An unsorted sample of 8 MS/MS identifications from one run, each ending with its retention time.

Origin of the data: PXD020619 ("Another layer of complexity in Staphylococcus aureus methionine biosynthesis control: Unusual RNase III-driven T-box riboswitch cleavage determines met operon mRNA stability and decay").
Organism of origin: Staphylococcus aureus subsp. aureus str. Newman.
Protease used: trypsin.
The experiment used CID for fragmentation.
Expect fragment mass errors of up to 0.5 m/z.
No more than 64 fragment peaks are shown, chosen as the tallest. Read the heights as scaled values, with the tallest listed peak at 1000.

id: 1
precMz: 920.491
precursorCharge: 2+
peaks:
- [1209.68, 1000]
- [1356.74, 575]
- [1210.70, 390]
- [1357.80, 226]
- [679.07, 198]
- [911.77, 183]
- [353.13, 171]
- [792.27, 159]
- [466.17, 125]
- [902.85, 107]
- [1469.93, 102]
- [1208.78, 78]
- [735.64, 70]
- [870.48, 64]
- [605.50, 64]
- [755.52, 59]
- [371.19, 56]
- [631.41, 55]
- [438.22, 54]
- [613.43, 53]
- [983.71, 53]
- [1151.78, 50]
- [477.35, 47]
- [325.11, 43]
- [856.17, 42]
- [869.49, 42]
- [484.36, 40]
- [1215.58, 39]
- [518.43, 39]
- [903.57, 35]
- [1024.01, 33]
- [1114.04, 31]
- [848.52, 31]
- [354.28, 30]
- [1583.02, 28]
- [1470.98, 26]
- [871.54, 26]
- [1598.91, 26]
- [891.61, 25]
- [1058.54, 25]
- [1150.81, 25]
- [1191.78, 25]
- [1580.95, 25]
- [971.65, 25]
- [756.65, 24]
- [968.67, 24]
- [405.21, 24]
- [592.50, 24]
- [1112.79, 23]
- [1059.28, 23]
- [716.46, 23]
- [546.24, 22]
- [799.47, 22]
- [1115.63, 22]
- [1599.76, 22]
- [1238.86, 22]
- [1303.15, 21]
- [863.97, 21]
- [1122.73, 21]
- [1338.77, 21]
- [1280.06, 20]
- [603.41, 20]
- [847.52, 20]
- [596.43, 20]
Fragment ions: 353.13 is b3-H2O+ | 371.19 is b3+ | 466.17 is b4-H2O+ | 477.35 is y4+ | 484.36 is b4+ | 592.50 is y5+ | 603.41 is a5+ | 605.50 is y10++ | 613.43 is b5-H2O+ | 631.41 is b5+ | 679.07 is y11++ | 755.52 is y6+ | 756.65 is y6+ iso1 | 792.27 is y13++ | 856.17 is y14++ | 870.48 is y7+ | 871.54 is y7+ iso1 | 911.77 is p-H2O++ | 983.71 is y8+ | 1209.68 is y10+ | 1210.70 is y10+ iso1 | 1338.77 is y11-H2O+ | 1356.74 is y11+ | 1357.80 is y11+ iso1 | 1469.93 is y12+ | 1470.98 is y12+ iso1 | 1580.95 is b13-H2O+ | 1583.02 is y13+ | 1598.91 is b13+ | 1599.76 is b13+ iso1
Ranking:
* EQLIFPEIDYDK[Label:13C(6)15N(2)]VSK[Label:13C(6)15N(2)] (confidence 0.99)
Recorded at 105.2 min

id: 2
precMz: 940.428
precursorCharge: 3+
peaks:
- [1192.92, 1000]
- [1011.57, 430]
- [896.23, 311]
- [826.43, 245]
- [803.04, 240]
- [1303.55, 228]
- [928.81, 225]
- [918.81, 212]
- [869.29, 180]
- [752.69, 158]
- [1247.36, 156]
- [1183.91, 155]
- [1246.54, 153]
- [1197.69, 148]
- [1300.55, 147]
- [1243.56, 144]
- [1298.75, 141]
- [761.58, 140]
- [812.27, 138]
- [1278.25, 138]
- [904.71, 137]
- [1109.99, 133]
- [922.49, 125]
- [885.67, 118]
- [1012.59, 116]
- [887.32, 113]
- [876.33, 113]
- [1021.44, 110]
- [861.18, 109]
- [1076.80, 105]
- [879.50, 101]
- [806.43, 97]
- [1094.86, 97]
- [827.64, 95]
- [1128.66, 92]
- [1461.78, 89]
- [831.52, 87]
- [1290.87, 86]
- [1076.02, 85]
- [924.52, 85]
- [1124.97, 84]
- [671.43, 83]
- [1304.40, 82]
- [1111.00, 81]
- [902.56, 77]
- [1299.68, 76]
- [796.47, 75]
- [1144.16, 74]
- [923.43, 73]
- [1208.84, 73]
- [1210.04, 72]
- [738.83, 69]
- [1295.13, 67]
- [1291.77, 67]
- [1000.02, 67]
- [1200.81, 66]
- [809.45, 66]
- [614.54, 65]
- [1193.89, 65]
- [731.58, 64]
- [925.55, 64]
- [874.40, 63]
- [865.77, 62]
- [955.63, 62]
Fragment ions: 731.58 is y11++ | 761.58 is b13++ or b7-H2O+ | 803.04 is b14-H2O++ | 812.27 is b14++ | 826.43 is y6+ | 896.23 is b15-H2O++ | 924.52 is b16-H2O++ | 1011.57 is y8+ | 1012.59 is y8+ iso1 | 1021.44 is y16++ | 1094.86 is y17++ | 1144.16 is y18++ | 1192.92 is y19++ | 1197.69 is y9+ | 1200.81 is b20-H2O++ | 1243.56 is y20++ | 1278.25 is b21++ | 1298.75 is y10+ | 1299.68 is y10+ iso1 | 1300.55 is y21++ | 1461.78 is y11+
Ranking:
* GYNTPVFSHQNLYTWGQC[Carbamidomethyl]TYHVF (confidence 0.99)
Recorded at 115.2 min

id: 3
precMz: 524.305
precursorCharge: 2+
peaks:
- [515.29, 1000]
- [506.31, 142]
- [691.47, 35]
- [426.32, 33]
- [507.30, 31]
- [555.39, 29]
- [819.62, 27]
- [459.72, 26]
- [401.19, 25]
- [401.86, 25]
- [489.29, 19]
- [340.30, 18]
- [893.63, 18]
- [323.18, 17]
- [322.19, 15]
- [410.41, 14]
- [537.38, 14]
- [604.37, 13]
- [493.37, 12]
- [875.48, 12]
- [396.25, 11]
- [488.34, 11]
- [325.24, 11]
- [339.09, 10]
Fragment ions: 325.24 is y3+ | 426.32 is y4+ | 459.72 is y8++ | 493.37 is b4+ | 515.29 is p-H2O++ | 555.39 is y5+ | 691.47 is y6+ | 819.62 is y7+
Ranking:
* EVQK[Label:13C(6)15N(2)]ETGIK[Label:13C(6)15N(2)] (confidence 0.99)
Recorded at 18.4 min

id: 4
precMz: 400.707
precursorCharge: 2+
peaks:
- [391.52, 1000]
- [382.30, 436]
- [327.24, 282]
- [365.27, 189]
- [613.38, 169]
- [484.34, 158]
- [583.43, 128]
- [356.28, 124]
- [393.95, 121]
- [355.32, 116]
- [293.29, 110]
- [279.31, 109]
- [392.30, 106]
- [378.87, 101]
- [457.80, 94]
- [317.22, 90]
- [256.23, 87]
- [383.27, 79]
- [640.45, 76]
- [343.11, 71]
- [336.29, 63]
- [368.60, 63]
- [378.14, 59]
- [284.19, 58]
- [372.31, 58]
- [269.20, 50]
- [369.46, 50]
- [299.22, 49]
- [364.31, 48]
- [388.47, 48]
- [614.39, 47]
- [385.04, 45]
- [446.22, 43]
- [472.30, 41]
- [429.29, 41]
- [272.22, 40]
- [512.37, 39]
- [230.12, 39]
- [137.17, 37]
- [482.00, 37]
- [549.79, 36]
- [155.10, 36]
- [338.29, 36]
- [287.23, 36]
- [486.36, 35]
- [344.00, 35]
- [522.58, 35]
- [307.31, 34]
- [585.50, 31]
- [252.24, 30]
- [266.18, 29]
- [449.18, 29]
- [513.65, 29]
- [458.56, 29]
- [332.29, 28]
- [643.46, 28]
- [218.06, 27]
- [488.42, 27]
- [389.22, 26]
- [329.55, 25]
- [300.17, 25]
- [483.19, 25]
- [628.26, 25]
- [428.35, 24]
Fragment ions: 137.17 is y1-H2O+ | 155.10 is y1+ | 218.06 is b2+ | 256.23 is y2+ | 299.22 is b3-H2O+ | 317.22 is b3+ | 338.29 is y3-NH3+ | 355.32 is y3+ | 391.52 is p-H2O++ | 446.22 is b4+ | 484.34 is y4+ | 583.43 is y5+ | 640.45 is y6+
Ranking:
* C[Carbamidomethyl]GVEVTK[Label:13C(6)15N(2)] (confidence 0.99)
Recorded at 23.3 min

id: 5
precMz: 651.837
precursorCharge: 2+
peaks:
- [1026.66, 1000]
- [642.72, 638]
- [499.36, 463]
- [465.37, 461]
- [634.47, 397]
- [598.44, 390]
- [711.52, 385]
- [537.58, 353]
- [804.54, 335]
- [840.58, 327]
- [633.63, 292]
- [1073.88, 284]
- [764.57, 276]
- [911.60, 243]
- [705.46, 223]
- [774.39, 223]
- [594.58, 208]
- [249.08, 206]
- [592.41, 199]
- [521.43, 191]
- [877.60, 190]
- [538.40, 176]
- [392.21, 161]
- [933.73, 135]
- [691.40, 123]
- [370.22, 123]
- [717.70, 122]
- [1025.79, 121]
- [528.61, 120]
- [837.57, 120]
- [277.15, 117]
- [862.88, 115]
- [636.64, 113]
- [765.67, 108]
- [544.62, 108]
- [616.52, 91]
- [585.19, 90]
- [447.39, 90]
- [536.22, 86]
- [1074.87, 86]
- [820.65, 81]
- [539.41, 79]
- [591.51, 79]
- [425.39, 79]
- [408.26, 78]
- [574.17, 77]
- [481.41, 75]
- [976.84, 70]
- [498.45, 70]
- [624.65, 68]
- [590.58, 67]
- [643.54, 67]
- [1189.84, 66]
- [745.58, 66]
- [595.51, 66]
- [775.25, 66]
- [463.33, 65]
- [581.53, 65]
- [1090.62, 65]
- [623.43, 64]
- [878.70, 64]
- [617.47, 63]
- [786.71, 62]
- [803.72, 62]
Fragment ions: 277.15 is b2+ | 370.22 is y3+ | 392.21 is b3+ | 447.39 is y8-H2O++ | 463.33 is b4+ | 481.41 is y4-H2O+ | 499.36 is y4+ | 581.53 is y5-NH3+ | 592.41 is b5+ | 598.44 is y5+ | 642.72 is p-H2O++ | 705.46 is b6+ | 711.52 is y6+ | 804.54 is b7+ | 840.58 is y7+ | 911.60 is y8+ | 1026.66 is y9+
Ranking:
* IYDAELVETNK[Label:13C(6)15N(2)] (confidence 0.99)
Recorded at 66.1 min

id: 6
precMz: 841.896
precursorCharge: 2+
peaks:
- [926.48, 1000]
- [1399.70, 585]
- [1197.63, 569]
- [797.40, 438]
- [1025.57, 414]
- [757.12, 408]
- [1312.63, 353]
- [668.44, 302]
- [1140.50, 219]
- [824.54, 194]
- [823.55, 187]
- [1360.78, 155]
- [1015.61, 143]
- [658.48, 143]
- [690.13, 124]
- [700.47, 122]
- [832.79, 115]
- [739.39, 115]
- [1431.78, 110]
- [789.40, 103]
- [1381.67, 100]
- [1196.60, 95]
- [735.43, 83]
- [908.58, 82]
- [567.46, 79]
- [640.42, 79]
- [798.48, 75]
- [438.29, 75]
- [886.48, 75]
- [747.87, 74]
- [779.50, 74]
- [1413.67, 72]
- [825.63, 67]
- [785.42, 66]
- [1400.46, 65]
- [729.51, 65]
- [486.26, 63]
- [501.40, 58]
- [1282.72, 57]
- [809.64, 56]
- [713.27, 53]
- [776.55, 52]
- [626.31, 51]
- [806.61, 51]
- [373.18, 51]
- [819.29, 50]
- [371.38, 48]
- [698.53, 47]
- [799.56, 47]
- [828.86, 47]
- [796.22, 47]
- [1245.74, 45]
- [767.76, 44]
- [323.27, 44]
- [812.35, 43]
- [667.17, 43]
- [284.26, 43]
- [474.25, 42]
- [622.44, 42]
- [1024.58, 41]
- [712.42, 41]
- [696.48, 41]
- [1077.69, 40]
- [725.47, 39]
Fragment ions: 284.26 is b3+ | 323.27 is y3+ | 371.38 is b4+ | 438.29 is y4+ | 486.26 is b5+ | 567.46 is y5+ | 640.42 is b7-H2O+ | 658.48 is b7+ | 668.44 is y6+ | 700.47 is y13++ | 729.51 is a8+ | 739.39 is b8-H2O+ | 757.12 is y14++ | 779.50 is y7-H2O+ | 785.42 is y15++ | 797.40 is y7+ | 798.48 is y7+ iso1 | 832.79 is p-H2O++ | 886.48 is b9+ | 908.58 is y8-H2O+ | 926.48 is y8+ | 1015.61 is b10+ | 1025.57 is y9+ | 1140.50 is y10+ | 1197.63 is y11+ | 1245.74 is b12+ | 1312.63 is y12+ | 1360.78 is b13+ | 1381.67 is y13-H2O+ | 1399.70 is y13+ | 1413.67 is b14-H2O+ | 1431.78 is b14+
Ranking:
* LGISDGDVEETEDAPK[Label:13C(6)15N(2)] (confidence 0.99)
Recorded at 72.0 min

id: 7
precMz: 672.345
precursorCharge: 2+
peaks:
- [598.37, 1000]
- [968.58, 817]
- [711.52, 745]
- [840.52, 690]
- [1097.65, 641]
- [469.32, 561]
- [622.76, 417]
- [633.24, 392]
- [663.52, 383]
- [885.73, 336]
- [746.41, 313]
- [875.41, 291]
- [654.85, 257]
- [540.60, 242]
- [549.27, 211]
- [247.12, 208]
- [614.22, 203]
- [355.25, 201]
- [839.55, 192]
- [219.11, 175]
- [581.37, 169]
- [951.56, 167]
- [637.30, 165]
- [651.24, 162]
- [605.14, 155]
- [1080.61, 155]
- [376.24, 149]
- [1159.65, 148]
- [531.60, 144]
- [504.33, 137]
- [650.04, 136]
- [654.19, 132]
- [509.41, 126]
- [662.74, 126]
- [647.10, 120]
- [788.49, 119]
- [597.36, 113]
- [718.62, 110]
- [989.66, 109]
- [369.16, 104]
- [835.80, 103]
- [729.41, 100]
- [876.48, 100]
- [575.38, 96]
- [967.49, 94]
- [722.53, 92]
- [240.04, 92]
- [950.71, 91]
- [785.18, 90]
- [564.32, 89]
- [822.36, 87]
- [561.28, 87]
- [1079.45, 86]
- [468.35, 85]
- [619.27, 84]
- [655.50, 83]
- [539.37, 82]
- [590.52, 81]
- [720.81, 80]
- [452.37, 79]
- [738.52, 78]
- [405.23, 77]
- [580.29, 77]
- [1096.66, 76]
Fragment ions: 219.11 is a2+ | 247.12 is b2+ | 355.25 is y3+ | 376.24 is b3+ | 452.37 is y4-NH3+ | 469.32 is y4+ | 504.33 is b4+ | 549.27 is y9++ | 580.29 is y5-H2O+ | 581.37 is y5-NH3+ | 598.37 is y5+ | 622.76 is y10++ | 633.24 is b5+ | 663.52 is p-H2O++ | 711.52 is y6+ | 729.41 is b6-NH3+ | 746.41 is b6+ | 840.52 is y7+ | 875.41 is b7+ | 876.48 is b7+ iso1 | 951.56 is y8-NH3+ | 968.58 is y8+ | 1097.65 is y9+ | 1159.65 is b10+
Ranking:
* VFEQELENGLR[Label:13C(6)15N(4)] (confidence 0.99)
Recorded at 86.2 min

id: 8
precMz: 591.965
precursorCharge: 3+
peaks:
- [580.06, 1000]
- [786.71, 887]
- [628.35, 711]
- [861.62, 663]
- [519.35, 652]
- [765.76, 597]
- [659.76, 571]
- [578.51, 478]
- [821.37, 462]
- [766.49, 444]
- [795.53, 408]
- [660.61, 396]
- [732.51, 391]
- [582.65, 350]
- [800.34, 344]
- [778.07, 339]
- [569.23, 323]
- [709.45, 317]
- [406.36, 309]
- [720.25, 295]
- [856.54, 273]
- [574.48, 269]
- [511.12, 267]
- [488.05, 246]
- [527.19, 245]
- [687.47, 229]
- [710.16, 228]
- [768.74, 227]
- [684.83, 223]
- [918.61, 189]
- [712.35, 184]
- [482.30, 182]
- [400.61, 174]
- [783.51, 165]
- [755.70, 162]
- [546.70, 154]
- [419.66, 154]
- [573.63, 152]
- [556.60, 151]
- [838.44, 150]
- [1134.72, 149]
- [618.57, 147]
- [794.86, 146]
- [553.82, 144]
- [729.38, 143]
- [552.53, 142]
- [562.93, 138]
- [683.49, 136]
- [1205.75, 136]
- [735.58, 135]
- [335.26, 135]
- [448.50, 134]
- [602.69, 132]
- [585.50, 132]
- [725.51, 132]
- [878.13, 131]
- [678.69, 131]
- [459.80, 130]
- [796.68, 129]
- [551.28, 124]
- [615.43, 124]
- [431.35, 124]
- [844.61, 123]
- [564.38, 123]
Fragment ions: 419.66 is b9-H2O++ | 459.80 is y8++ | 482.30 is y4+ | 527.19 is b6+ | 569.23 is y5+ | 687.47 is b14-H2O++ | 709.45 is y13++ | 795.53 is y15++ | 821.37 is b16++ | 856.54 is b9+
Ranking:
* ALGDAVESIYDASVNK[Label:13C(6)15N(2)]N (confidence 0.99)
Recorded at 119.2 min